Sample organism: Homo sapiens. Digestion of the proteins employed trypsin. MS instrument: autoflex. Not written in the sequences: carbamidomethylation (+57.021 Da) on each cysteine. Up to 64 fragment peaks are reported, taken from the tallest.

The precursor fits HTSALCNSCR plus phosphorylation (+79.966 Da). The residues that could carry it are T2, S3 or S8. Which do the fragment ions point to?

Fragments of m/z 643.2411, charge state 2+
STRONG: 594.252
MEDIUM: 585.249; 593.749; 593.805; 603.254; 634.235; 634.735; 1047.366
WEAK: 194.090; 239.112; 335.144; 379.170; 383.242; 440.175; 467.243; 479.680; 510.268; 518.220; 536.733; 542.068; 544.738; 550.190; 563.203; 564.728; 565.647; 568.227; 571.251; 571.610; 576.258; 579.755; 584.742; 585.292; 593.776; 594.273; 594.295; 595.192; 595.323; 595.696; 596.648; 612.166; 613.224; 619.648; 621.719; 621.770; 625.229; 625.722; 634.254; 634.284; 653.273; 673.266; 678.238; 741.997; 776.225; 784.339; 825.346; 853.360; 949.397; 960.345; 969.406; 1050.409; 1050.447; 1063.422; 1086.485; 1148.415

The position is S8, as in HTSALCNS[+79.9663]CR. For y(5) at 776.225, b(7) at 784.339 and y(7) at 960.345, S8 gives a match and placement on S3 gives none. Modification at S8 explains b(2) at 239.112, b(7) at 784.339 and y(8) at 1047.366; modification at T2 does not.

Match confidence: almost certain
Assigned peaks: 239.112 is b(2), 335.144 is y(2), 379.170 is b(4)-18, 510.268 is b(5), 518.220 is y(4)-98, 594.252 is prec-98^2, 634.235 is prec-18^2, 634.735 is prec-17^2, 678.238 is y(5)-98, 776.225 is y(5), 784.339 is b(7), 853.360 is b(8)-98, 949.397 is y(8)-98, 960.345 is y(7), 1047.366 is y(8), 1050.447 is y(9)-98, 1148.415 is y(9)